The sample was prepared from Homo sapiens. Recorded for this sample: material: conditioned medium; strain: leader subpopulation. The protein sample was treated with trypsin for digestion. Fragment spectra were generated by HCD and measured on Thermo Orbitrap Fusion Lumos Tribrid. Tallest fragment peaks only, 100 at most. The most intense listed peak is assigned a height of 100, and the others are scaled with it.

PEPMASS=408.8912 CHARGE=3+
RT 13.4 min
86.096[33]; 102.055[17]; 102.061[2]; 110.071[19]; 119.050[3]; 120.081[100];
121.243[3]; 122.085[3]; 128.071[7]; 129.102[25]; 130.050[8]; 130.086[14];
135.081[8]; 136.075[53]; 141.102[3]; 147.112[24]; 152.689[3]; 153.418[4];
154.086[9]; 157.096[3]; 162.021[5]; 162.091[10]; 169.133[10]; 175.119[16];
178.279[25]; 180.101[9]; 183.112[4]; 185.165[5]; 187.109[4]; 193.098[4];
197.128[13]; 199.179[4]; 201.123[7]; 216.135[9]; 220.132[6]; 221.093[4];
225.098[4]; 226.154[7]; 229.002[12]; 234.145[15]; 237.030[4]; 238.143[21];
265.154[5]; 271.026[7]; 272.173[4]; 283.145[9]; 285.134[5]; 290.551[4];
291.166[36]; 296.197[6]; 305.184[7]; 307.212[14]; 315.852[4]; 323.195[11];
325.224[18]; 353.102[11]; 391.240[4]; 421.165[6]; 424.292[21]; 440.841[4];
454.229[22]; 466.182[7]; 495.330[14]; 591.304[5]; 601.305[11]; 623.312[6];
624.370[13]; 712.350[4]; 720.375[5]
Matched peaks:
147.11: y_1
234.15: y_2
291.17: y_3
454.23: y_4
601.31: y_5
226.15: b_2
325.22: b_3
424.29: b_4
495.33: b_5
624.37: b_6
129.10: y_1-H2O
130.09: y_1-NH3
216.14: y_2-H2O
307.21: b_3-H2O
169.13: PV-CO internal
193.10: YG-CO internal
197.13: PV internal
221.09: YG internal
296.20: PVV internal
102.06: imm(E)
120.08: imm(F)
136.08: imm(Y)
Best hit: KPVVAEFYGSK
Assignment confidence: firm
Calculated mass: 1223.6550 Da; Error: -2.7 ppm; Explained intensity: 56%; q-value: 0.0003; Protein match: Serotransferrin (TF, P02787); Residues: 97-107; Peptide ends: one end was not made by the enzyme